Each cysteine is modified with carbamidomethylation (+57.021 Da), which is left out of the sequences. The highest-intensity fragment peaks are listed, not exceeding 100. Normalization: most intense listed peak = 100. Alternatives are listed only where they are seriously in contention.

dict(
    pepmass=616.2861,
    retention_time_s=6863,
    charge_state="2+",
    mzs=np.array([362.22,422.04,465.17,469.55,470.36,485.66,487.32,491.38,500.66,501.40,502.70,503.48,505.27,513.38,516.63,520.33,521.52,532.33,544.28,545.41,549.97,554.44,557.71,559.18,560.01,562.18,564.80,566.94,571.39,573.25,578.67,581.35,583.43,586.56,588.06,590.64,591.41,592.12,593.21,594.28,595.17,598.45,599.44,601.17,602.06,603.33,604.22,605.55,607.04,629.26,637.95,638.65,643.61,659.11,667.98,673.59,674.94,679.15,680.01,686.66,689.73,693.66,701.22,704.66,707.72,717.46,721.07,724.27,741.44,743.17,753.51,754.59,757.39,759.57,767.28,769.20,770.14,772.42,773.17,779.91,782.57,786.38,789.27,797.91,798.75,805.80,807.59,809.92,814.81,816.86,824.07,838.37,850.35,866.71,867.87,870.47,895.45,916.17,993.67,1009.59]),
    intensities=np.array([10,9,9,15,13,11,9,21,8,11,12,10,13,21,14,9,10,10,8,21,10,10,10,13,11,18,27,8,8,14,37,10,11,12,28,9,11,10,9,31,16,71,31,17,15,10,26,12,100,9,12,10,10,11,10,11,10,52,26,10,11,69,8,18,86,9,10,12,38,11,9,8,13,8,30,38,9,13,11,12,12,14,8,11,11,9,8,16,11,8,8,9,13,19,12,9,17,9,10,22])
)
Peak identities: 465.17 y4 | 594.28 y5 +E | 741.44 y6 +F | 870.47 y7 +E | 362.22 b3 +TFI | 491.38 b4 +E | 767.28 b6 +FE | 895.45 b7 +Q | 1009.59 b8 +N | 607.04 precursor-18^2 | 595.17 y5 iso1
Top hit: TFIEFEQNFG
Assignment confidence: 0.90
Monoisotopic mass: 1230.5557 Da | Precursor error: +1.6 ppm | Intensity explained: 18% | Bond coverage: 6 of 9 | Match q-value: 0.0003 | Protein match: Uncharacterized protein (NWMN_0763, A0A0H3K7P0) | Residues: 85-94 | Neutral mass: 1230.558 Da

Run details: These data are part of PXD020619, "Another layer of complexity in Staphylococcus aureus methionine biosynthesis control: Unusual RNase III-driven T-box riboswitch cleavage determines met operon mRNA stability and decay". The material is from Staphylococcus aureus subsp. aureus str. Newman. Glass-bead lysis, TCEP reduction, iodoacetamide alkylation, tryptic in-solution digest, C18 ZipTip desalting; nanoLC (20 cm C18, 180 min acetonitrile gradient) on Orbitrap Elite/Velos Pro, full scan at 60,000 resolution, top-20 CID MS/MS in ion trap. Recorded for this sample: strain: Newman; material: cells; medium: chemically defined medium without methionine; treatment: methionine addition after methionine deprivation; dose: 10 mM methionine; time: 60 min after methionine addition; method: Orbitrap Elite, label-free. Enzyme: trypsin. Fragmentation method: CID. Fragments were measured at unit resolution, so match them within 0.5 m/z.